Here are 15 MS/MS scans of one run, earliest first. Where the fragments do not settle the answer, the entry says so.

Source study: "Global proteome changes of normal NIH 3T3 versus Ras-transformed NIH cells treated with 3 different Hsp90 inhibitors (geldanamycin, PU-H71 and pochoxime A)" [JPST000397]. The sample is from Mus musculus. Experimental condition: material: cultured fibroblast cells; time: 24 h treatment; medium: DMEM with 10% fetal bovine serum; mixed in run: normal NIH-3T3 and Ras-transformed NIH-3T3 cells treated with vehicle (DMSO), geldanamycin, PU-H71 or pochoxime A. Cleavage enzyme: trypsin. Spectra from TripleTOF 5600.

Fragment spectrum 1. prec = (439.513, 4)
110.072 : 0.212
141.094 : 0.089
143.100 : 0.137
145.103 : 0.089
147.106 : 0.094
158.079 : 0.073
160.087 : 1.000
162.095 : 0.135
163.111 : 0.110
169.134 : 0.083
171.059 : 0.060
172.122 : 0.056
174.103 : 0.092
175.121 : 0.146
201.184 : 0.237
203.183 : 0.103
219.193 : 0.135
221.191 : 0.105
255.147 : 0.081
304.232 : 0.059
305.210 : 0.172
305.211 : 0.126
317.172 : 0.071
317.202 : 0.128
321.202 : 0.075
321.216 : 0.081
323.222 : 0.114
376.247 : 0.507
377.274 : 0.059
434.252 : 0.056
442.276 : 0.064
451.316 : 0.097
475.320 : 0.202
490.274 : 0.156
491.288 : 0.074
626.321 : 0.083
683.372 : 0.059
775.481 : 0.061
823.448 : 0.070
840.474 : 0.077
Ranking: {"[+304.2054]-AVRPGARGMLVAPR": "very low, 20%", "[+304.2054]-AEPTVVIAPTTVPR": "very low, 15%"}
Interpreted peaks for the leading candidate:
110.072 : 0.212 = none
141.094 : 0.089 = none
143.100 : 0.137 = none
145.103 : 0.089 = none
147.106 : 0.094 = none
158.079 : 0.073 = none
160.087 : 1.000 = none
162.095 : 0.135 = none
163.111 : 0.110 = none
169.134 : 0.083 = none
171.059 : 0.060 = none
172.122 : 0.056 = none
174.103 : 0.092 = none
175.121 : 0.146 = y1
201.184 : 0.237 = none
203.183 : 0.103 = none
219.193 : 0.135 = none
221.191 : 0.105 = none
255.147 : 0.081 = y2-NH3
304.232 : 0.059 = none
305.210 : 0.172 = none
305.211 : 0.126 = intact tag
317.172 : 0.071 = none
317.202 : 0.128 = none
321.202 : 0.075 = none
321.216 : 0.081 = none
323.222 : 0.114 = none
376.247 : 0.507 = b1
377.274 : 0.059 = none
434.252 : 0.056 = none
442.276 : 0.064 = y4
451.316 : 0.097 = none
475.320 : 0.202 = b2
490.274 : 0.156 = none
491.288 : 0.074 = none
626.321 : 0.083 = none
683.372 : 0.059 = none
775.481 : 0.061 = none
823.448 : 0.070 = none
840.474 : 0.077 = none

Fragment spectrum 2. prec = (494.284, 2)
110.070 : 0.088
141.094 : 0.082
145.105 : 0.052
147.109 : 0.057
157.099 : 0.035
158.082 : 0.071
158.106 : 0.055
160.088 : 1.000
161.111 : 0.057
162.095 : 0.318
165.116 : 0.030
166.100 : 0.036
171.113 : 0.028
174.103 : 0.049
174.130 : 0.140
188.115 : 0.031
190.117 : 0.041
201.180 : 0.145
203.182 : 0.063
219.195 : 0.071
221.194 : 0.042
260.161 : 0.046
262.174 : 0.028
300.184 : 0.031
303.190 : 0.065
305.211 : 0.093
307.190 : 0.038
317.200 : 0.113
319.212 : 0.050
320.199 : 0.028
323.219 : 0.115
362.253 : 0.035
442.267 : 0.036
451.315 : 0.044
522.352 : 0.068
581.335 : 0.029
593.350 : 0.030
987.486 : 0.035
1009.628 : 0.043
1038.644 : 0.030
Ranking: unidentified

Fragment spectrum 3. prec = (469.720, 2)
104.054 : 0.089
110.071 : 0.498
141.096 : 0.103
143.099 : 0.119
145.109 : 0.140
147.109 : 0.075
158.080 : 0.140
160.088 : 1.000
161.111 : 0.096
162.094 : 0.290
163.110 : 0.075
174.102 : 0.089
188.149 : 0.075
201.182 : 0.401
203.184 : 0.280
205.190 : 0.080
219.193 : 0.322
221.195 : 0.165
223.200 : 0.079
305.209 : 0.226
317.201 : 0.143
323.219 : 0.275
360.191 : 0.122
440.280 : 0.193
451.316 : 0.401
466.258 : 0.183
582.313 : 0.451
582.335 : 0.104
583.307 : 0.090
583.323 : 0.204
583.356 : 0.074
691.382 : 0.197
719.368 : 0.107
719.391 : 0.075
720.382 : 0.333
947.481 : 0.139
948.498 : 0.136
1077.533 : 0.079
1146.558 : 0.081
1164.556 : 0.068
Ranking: not identified

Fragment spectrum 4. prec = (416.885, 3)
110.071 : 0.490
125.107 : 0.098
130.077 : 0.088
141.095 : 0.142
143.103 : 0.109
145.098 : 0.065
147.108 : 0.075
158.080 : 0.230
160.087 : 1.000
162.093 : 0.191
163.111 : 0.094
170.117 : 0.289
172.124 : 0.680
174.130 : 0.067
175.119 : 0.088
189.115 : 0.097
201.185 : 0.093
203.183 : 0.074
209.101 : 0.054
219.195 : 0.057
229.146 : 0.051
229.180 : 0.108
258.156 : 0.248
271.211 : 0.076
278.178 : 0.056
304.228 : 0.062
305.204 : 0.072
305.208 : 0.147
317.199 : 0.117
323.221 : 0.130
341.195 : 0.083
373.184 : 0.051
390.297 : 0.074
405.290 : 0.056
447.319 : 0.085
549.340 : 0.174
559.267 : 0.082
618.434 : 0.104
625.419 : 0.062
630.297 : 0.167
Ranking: {"[+304.2054]-IHAWDM[+15.9949]R": "high, 85%"}
Elemental formula: C48[13C]7H85N16[15N]O14S; Monoisotopic mass: 1247.6388 Da; From protein: Thimet oligopeptidase (Thop1, Q8C1A5); Taxon: Mus musculus; Stretches of unproven order: I1-H2, A3-M6
Interpreted peaks:
110.071 : 0.490 = immonium H
125.107 : 0.098 = none
130.077 : 0.088 = none
141.095 : 0.142 = none
143.103 : 0.109 = none
145.098 : 0.065 = none
147.108 : 0.075 = none
158.080 : 0.230 = none
160.087 : 1.000 = none
162.093 : 0.191 = none
163.111 : 0.094 = none
170.117 : 0.289 = none
172.124 : 0.680 = none
174.130 : 0.067 = none
175.119 : 0.088 = y1
189.115 : 0.097 = none
201.185 : 0.093 = none
203.183 : 0.074 = none
209.101 : 0.054 = none
219.195 : 0.057 = none
229.146 : 0.051 = none
229.180 : 0.108 = none
258.156 : 0.248 = y2-CH4SO
271.211 : 0.076 = none
278.178 : 0.056 = b2(2+)
304.228 : 0.062 = none
305.204 : 0.072 = none
305.208 : 0.147 = none
317.199 : 0.117 = none
323.221 : 0.130 = none
341.195 : 0.083 = none
373.184 : 0.051 = y3-CH4SO
390.297 : 0.074 = a1
405.290 : 0.056 = none
447.319 : 0.085 = none
549.340 : 0.174 = none
559.267 : 0.082 = none
618.434 : 0.104 = none
625.419 : 0.062 = none
630.297 : 0.167 = y5-CH4SO

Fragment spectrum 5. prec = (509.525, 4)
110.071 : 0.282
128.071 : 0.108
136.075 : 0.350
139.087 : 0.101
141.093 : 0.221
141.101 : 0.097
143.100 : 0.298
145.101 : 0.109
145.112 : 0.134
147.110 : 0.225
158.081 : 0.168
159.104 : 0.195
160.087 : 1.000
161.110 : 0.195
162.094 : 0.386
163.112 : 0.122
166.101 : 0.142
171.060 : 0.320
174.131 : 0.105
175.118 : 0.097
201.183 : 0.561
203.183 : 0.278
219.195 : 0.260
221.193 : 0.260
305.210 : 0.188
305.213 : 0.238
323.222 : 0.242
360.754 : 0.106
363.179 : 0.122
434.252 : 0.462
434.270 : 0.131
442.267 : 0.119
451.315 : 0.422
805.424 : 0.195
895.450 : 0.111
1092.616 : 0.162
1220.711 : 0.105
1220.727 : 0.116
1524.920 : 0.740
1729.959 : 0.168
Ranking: unassigned

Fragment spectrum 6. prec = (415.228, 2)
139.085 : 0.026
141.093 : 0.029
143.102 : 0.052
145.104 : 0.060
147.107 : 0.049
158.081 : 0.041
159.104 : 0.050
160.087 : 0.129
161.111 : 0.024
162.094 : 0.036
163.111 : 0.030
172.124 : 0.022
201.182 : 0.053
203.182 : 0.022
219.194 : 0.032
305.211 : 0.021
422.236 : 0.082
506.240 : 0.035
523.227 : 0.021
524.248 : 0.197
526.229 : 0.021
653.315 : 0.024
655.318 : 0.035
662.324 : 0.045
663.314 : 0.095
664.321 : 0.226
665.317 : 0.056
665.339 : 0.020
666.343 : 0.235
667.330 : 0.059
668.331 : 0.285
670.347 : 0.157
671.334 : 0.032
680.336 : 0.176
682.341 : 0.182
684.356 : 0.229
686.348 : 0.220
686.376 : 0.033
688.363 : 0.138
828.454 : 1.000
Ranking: none found

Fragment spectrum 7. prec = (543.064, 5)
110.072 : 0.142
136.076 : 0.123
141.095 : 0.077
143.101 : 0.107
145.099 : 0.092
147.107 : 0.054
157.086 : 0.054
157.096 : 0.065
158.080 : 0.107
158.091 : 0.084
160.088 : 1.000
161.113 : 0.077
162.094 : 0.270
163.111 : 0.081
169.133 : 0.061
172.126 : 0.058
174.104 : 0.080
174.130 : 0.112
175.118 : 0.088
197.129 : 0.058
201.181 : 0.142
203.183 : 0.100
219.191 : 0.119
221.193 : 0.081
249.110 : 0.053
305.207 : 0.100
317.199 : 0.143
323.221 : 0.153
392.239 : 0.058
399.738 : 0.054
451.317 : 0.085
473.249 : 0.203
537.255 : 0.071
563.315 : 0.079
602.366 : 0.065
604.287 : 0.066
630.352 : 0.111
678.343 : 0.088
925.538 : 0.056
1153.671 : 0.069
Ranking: {"[+304.2054]-TSHPVVIDMPEHNPGQMGGTM[+15.9949]R": "very low, 30%", "[+304.2054]-TSHPVVIDMPEHNPGQM[+15.9949]GGTMR": "very low, 15%", "[+304.2054]-TSHPVVIDM[+15.9949]PEHNPGQMGGTMR": "very low, 10%"}
Interpreted peaks for the leading candidate:
110.072 : 0.142 = immonium H
136.076 : 0.123 = none
141.095 : 0.077 = none
143.101 : 0.107 = none
145.099 : 0.092 = none
147.107 : 0.054 = none
157.086 : 0.054 = none
157.096 : 0.065 = none
158.080 : 0.107 = none
158.091 : 0.084 = y1-NH3
160.088 : 1.000 = none
161.113 : 0.077 = none
162.094 : 0.270 = none
163.111 : 0.081 = none
169.133 : 0.061 = none
172.126 : 0.058 = none
174.104 : 0.080 = none
174.130 : 0.112 = none
175.118 : 0.088 = y1
197.129 : 0.058 = none
201.181 : 0.142 = none
203.183 : 0.100 = none
219.191 : 0.119 = none
221.193 : 0.081 = none
249.110 : 0.053 = none
305.207 : 0.100 = none
317.199 : 0.143 = none
323.221 : 0.153 = none
392.239 : 0.058 = none
399.738 : 0.054 = none
451.317 : 0.085 = none
473.249 : 0.203 = y5-CH4SO
537.255 : 0.071 = y5
563.315 : 0.079 = none
602.366 : 0.065 = a3
604.287 : 0.066 = y6-CH4SO
630.352 : 0.111 = b3
678.343 : 0.088 = none
925.538 : 0.056 = b6
1153.671 : 0.069 = b8

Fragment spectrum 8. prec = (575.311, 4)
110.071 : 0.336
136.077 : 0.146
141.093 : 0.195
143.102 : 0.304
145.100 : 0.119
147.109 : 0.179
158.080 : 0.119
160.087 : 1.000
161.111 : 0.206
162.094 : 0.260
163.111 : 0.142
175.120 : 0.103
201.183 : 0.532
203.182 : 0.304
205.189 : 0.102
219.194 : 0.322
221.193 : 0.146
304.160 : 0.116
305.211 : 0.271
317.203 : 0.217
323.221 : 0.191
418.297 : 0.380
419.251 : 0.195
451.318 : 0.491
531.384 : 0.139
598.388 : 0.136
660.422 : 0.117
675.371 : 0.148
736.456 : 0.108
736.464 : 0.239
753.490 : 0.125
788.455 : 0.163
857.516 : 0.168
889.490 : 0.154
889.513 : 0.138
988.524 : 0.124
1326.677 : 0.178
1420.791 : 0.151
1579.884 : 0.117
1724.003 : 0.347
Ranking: no reliable match

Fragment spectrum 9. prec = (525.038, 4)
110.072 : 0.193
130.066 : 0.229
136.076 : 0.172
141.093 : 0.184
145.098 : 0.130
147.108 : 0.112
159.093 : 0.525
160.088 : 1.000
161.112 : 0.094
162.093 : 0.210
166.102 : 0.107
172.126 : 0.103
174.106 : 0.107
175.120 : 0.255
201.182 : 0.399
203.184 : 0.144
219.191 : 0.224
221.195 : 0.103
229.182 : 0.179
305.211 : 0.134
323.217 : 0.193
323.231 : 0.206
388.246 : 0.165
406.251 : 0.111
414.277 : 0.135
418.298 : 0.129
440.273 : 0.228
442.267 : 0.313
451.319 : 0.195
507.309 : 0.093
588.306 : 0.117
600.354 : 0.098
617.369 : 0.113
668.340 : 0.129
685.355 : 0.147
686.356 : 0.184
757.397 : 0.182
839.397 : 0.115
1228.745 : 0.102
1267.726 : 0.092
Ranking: unknown

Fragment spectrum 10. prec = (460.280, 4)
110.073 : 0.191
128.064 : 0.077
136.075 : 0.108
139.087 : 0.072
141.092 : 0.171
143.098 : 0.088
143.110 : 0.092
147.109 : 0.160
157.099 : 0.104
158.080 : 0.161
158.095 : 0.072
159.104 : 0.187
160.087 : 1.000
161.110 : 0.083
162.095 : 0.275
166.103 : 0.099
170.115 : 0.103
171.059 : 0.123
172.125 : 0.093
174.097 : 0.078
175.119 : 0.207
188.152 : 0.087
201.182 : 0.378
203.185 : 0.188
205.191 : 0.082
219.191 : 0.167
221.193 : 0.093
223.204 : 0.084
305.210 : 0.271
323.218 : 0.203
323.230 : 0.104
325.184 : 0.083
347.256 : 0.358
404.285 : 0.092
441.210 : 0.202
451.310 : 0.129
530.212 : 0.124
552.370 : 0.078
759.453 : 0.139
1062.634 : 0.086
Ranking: not identified

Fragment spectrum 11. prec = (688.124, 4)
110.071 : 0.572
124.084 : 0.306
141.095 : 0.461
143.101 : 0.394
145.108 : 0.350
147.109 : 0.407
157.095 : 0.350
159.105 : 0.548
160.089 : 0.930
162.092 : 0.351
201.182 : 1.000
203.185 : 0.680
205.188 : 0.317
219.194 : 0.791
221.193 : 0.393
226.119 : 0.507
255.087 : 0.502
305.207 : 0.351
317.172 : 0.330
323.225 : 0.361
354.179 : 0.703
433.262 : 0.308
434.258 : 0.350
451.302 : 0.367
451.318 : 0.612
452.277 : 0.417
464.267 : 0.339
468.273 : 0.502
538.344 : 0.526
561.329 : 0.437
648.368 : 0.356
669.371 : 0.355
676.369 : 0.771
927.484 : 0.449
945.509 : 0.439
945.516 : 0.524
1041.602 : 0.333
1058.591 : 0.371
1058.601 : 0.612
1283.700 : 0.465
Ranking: no confident match

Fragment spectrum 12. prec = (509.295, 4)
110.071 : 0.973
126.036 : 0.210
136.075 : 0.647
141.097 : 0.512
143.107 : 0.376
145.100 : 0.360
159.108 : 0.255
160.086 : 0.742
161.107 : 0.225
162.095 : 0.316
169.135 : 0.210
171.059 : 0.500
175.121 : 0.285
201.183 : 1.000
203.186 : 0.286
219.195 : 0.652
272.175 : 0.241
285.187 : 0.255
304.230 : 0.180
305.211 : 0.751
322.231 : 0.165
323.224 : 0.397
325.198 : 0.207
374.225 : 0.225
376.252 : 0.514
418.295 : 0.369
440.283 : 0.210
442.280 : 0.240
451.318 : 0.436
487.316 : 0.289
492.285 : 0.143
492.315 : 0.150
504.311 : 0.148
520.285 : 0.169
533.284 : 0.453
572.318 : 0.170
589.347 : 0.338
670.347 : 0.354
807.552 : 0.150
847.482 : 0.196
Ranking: {"[+304.2054]-AK[+304.2054]YDTPYIIWR": "very low, 35%"}
Interpreted peaks:
110.071 : 0.973 = none
126.036 : 0.210 = none
136.075 : 0.647 = immonium Y
141.097 : 0.512 = none
143.107 : 0.376 = none
145.100 : 0.360 = none
159.108 : 0.255 = none
160.086 : 0.742 = none
161.107 : 0.225 = none
162.095 : 0.316 = none
169.135 : 0.210 = none
171.059 : 0.500 = none
175.121 : 0.285 = y1
201.183 : 1.000 = none
203.186 : 0.286 = none
219.195 : 0.652 = none
272.175 : 0.241 = none
285.187 : 0.255 = none
304.230 : 0.180 = none
305.211 : 0.751 = intact tag
322.231 : 0.165 = none
323.224 : 0.397 = none
325.198 : 0.207 = none
374.225 : 0.225 = none
376.252 : 0.514 = b1
418.295 : 0.369 = none
440.283 : 0.210 = none
442.280 : 0.240 = none
451.318 : 0.436 = none
487.316 : 0.289 = none
492.285 : 0.143 = none
492.315 : 0.150 = none
504.311 : 0.148 = none
520.285 : 0.169 = none
533.284 : 0.453 = none
572.318 : 0.170 = none
589.347 : 0.338 = none
670.347 : 0.354 = none
807.552 : 0.150 = none
847.482 : 0.196 = y6

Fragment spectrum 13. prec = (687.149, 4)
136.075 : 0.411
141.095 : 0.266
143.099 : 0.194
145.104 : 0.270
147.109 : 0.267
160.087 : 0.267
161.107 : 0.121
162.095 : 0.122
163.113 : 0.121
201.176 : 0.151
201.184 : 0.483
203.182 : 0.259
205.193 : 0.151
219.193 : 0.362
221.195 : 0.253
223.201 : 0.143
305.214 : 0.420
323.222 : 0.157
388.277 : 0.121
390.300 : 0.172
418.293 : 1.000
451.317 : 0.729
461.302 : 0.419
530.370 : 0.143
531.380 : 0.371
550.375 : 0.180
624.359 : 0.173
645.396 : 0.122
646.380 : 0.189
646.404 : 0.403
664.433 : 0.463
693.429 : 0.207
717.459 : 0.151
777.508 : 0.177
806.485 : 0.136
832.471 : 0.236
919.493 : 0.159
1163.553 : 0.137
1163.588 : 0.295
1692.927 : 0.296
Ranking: {"[+304.2054]-INNADSEDPK[+304.2054]YIINVK[+304.2054]": "high, 85%"}
Elemental formula: C101[13C]21H201N30[15N]3O37; Monoisotopic mass: 2744.5477 Da; From protein: 26S proteasome regulatory subunit 7 (Psmc2, Q3U5V3); Taxon: Mus musculus; Stretches of unproven order: A4-S6, E7-D8, P9-K10, Y11-I12, N14-V15
Interpreted peaks:
136.075 : 0.411 = immonium Y
141.095 : 0.266 = none
143.099 : 0.194 = none
145.104 : 0.270 = none
147.109 : 0.267 = none
160.087 : 0.267 = none
161.107 : 0.121 = none
162.095 : 0.122 = none
163.113 : 0.121 = none
201.176 : 0.151 = none
201.184 : 0.483 = none
203.182 : 0.259 = none
205.193 : 0.151 = none
219.193 : 0.362 = none
221.195 : 0.253 = none
223.201 : 0.143 = none
305.214 : 0.420 = intact tag
323.222 : 0.157 = none
388.277 : 0.121 = none
390.300 : 0.172 = a1
418.293 : 1.000 = b1
451.317 : 0.729 = y1
461.302 : 0.419 = none
530.370 : 0.143 = none
531.380 : 0.371 = none
550.375 : 0.180 = none
624.359 : 0.173 = none
645.396 : 0.122 = none
646.380 : 0.189 = b3
646.404 : 0.403 = none
664.433 : 0.463 = y3
693.429 : 0.207 = int(PK[+304.2054]Y)
717.459 : 0.151 = none
777.508 : 0.177 = y4
806.485 : 0.136 = none
832.471 : 0.236 = none
919.493 : 0.159 = b6
1163.553 : 0.137 = b8
1163.588 : 0.295 = none
1692.927 : 0.296 = b10

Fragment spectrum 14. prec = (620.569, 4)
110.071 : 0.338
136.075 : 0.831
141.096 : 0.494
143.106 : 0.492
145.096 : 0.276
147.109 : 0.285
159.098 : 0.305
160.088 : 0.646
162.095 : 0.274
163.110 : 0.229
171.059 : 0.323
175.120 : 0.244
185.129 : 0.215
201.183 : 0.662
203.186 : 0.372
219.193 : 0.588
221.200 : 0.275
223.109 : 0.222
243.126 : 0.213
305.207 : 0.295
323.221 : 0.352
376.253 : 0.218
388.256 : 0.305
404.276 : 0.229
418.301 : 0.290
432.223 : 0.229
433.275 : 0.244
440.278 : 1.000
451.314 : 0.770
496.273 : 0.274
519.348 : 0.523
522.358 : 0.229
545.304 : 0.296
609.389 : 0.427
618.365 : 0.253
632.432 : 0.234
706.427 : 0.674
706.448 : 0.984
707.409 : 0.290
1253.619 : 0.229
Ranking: {"[+304.2054]-QASAAENHIHELEEALAGER": "low, 55%"}
Interpreted peaks:
110.071 : 0.338 = immonium H
136.075 : 0.831 = none
141.096 : 0.494 = none
143.106 : 0.492 = none
145.096 : 0.276 = none
147.109 : 0.285 = none
159.098 : 0.305 = none
160.088 : 0.646 = none
162.095 : 0.274 = none
163.110 : 0.229 = none
171.059 : 0.323 = none
175.120 : 0.244 = y1
185.129 : 0.215 = none
201.183 : 0.662 = none
203.186 : 0.372 = none
219.193 : 0.588 = none
221.200 : 0.275 = none
223.109 : 0.222 = none
243.126 : 0.213 = none
305.207 : 0.295 = none
323.221 : 0.352 = none
376.253 : 0.218 = none
388.256 : 0.305 = none
404.276 : 0.229 = none
418.301 : 0.290 = none
432.223 : 0.229 = y4
433.275 : 0.244 = b1
440.278 : 1.000 = none
451.314 : 0.770 = none
496.273 : 0.274 = none
519.348 : 0.523 = none
522.358 : 0.229 = none
545.304 : 0.296 = y5
609.389 : 0.427 = none
618.365 : 0.253 = none
632.432 : 0.234 = none
706.427 : 0.674 = none
706.448 : 0.984 = none
707.409 : 0.290 = none
1253.619 : 0.229 = y11

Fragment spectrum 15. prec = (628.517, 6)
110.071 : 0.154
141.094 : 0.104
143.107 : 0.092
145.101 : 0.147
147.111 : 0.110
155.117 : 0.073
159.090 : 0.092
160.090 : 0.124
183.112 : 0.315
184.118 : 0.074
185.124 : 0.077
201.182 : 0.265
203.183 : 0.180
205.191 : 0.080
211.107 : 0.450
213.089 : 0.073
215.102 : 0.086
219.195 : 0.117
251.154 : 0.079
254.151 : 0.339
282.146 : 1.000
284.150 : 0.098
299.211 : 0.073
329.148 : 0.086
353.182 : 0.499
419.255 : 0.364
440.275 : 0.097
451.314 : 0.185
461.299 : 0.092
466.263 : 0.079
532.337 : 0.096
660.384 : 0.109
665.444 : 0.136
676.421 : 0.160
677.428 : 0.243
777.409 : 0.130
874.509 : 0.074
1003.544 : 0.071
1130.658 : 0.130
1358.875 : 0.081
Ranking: no peptide assigned